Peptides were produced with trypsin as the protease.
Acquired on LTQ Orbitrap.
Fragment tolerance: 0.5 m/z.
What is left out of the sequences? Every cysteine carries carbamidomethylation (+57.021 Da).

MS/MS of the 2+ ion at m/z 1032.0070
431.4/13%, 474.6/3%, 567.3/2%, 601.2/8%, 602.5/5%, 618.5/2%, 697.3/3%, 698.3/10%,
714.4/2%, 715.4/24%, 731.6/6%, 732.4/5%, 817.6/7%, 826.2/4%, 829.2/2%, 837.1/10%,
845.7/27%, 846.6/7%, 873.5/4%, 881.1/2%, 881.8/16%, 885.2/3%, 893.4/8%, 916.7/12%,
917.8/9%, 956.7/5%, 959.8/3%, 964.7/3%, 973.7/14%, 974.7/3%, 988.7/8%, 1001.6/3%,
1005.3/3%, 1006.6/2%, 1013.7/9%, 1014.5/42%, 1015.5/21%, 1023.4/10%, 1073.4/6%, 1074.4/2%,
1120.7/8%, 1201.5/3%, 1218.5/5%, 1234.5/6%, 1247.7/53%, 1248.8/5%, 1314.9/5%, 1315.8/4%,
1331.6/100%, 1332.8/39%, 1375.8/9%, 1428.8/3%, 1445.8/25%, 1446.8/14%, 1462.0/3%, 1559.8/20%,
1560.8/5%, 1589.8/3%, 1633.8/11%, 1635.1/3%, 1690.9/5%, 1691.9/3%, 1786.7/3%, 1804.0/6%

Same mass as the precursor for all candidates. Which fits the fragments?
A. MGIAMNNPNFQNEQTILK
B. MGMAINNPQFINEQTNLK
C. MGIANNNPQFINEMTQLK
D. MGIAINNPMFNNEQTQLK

Candidate A: MGIAMNNPNFQNEQTILK. Matched b and y ions stand at 19 for A, 11 for B, 8 for C and 8 for D.

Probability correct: 99%
Peak labels: 474.6 = y4, 601.2 = b6-NH3, 618.5 = b6, 715.4 = b7-NH3, 731.6 = y6, 837.1 = y14-H2O²⁺, 845.7 = y7, 846.6 = y7 13C, 881.8 = y15²⁺, 956.7 = y8-NH3, 973.7 = y8, 974.7 = y8 13C, 1023.4 = precursor-H2O²⁺, 1120.7 = y9, 1201.5 = b11-NH3, 1218.5 = b11, 1331.6 = y11, 1428.8 = y12-NH3, 1445.8 = y12, 1446.8 = y12 13C, 1559.8 = y13, 1560.8 = y13 13C, 1589.8 = b14, 1804.0 = b16